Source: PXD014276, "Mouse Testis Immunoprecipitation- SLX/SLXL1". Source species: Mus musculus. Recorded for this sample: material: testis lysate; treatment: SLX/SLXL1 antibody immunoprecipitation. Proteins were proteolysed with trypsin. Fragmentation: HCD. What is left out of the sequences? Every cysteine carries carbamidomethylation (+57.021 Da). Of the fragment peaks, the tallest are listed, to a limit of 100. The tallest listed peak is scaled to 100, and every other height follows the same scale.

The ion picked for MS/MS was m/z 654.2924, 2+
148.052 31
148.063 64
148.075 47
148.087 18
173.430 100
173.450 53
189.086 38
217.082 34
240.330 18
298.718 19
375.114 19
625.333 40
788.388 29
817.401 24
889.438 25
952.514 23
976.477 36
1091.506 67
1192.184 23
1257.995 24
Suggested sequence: SEDSTYTYVSR (prob. 0.99)
Modified residues: none | Molecular formula: C55H82N14O23 | Calculated monoisotopic mass: 1306.5677 Da | Explained intensity: 37% | Backbone bonds with an ion: 5 of 10 | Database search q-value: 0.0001
Assignments: 1091.506 = y9, 625.333 = y5, 189.086 = a2, 976.477 = y8, 217.082 = b2, 788.388 = y6, 889.438 = y7